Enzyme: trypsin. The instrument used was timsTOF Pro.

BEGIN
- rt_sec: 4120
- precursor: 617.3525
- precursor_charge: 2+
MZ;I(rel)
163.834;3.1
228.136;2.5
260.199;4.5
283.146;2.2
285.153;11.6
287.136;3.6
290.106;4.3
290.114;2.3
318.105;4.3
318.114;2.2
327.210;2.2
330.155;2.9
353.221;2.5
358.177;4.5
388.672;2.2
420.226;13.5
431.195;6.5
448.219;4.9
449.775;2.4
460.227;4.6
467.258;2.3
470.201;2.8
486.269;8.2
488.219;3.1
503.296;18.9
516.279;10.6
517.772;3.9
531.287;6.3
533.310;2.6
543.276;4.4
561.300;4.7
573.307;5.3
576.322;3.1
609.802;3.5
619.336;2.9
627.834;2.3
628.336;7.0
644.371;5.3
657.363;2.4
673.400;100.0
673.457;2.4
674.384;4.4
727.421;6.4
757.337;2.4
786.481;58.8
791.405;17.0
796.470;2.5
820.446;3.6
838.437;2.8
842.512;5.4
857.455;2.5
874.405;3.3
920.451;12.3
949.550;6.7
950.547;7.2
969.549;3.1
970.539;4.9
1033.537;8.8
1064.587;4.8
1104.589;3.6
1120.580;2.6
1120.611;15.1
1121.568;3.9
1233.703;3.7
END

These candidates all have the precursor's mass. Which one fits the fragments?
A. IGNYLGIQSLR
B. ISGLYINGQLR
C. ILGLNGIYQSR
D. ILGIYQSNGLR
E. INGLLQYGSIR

Option A. Matching the b and y ions to the spectrum gives 8 for A, 1 for B, 1 for C, 1 for D and 4 for E.

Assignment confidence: very high, 99%
Annotated peaks:
- y6, 673.400
- y7, 786.481
- y4, 503.296
- y10, 1120.611
- a4, 420.226
- b3, 285.153
- y4-NH3, 486.269
- y8 iso1, 950.547
- y8, 949.550
- b4-NH3, 431.195
- b4, 448.219
- b5, 561.300
- p, 1233.703
- a5, 533.310